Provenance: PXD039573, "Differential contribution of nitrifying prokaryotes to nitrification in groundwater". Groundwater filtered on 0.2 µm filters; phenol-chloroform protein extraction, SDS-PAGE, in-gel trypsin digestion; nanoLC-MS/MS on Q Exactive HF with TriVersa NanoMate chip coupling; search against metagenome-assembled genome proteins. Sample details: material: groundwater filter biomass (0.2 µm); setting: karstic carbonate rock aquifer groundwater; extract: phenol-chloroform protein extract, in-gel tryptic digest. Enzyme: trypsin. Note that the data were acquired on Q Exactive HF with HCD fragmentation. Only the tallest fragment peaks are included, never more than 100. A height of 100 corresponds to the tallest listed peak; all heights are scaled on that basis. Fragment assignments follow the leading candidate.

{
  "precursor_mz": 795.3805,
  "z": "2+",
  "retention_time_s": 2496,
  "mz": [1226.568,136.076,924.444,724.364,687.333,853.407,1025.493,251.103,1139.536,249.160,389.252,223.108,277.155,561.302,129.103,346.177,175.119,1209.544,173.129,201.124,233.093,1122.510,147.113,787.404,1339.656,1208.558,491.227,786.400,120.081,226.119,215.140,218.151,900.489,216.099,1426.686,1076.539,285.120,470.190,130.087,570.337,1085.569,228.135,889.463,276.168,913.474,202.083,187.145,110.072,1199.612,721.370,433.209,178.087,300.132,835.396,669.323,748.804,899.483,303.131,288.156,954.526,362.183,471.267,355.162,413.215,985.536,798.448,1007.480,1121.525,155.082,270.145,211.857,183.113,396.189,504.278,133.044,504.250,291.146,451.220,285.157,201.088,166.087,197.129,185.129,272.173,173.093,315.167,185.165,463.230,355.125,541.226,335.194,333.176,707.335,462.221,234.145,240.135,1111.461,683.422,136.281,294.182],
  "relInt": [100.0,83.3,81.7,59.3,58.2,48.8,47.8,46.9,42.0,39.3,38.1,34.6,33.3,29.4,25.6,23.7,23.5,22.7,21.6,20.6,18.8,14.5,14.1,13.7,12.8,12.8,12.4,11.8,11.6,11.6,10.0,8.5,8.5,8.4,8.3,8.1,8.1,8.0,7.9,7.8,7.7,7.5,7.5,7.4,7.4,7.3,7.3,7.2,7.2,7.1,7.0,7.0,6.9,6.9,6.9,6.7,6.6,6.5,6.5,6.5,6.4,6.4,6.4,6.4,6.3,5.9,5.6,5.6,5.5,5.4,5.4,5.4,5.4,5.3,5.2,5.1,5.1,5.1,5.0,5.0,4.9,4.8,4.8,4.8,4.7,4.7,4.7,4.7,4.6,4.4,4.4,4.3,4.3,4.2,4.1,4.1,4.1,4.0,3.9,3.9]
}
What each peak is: 175.119: y1 +R, 276.168: y2 +T, 389.252: y3 +L, 504.278: y4 +D, 561.302: y5 +G, 724.364: y6 +Y, 853.407: y7 +E, 924.444: y8 +A, 1025.493: y9 +T, 1139.536: y10 +N, 1226.568: y11 +S, 1339.656: y12 +I, 1426.686: y13 +S, 251.103: b2 +YS, 451.220: b4 +IS, 707.335: y6-NH3, 835.396: y7-H2O, 1007.480: y9-H2O, 504.250: y9-H2O^2, 1121.525: y10-H2O, 1122.510: y10-NH3, 1208.558: y11-H2O, 1209.544: y11-NH3, 233.093: b2-H2O, 346.177: b3-H2O, 433.209: b4-H2O, 223.108: a2, 155.082: int. TA-H2O, 173.093: int. TA, 173.129: int. SI-CO, 183.113: int. SI-H2O, 187.145: int. LT-CO, 197.129: int. LT-H2O, 201.088: int. AE, 201.124: int. SI, 202.083: int. SN, 215.140: int. LT, 216.099: int. NT, 270.145: int. SIS-H2O, 285.120: int. SNT-H2O, 288.156: int. SIS, 303.131: int. SNT, 315.167: int. ISN, 136.076: imm(Y)
Sequences that fit: {"YSISNTAEYGDLTR": "99%"}
Chemical formula: C68H104N18O26
Calculated mass: 1588.7369 Da
Cleavages seen: 13 of 13
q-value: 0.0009
Observed mass: 1588.746 Da
Order not shown by the fragments: none